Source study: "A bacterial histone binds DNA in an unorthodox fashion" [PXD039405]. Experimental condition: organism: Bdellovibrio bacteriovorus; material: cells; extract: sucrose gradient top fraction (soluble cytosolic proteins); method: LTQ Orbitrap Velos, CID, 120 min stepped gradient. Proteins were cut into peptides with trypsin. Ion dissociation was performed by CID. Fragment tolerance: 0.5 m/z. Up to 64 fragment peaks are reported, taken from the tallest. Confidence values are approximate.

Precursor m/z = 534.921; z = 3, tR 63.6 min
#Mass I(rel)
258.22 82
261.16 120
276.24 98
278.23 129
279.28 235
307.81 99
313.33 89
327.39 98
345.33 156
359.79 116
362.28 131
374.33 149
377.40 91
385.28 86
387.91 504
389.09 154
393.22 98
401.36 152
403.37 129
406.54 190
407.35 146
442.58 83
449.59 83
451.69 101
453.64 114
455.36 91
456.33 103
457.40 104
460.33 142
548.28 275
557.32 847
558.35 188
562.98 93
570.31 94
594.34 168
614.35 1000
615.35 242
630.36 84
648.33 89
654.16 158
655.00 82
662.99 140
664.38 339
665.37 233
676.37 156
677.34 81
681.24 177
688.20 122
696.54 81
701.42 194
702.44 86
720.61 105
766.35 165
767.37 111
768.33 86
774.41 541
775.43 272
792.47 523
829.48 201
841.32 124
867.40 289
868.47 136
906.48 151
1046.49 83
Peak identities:
345.33: y3
460.33: y4
557.32: y5
614.35: y6
774.41: y7
387.91: y7++
451.69: y8++
570.31: b5
701.42: b6
829.48: b7
1046.49: b9
558.35: y5 isotope
615.35: y6 isotope
702.44: b6 isotope
775.43: y7 isotope
Peptide candidates:
#1 VLHGYMQC(cam)GPDAVR - 99%
Mods: carbamidomethylation on C8; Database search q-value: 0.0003; Measured neutral mass: 1601.741 Da; Order not fixed by the main ion series: V1-Y5, A12-R14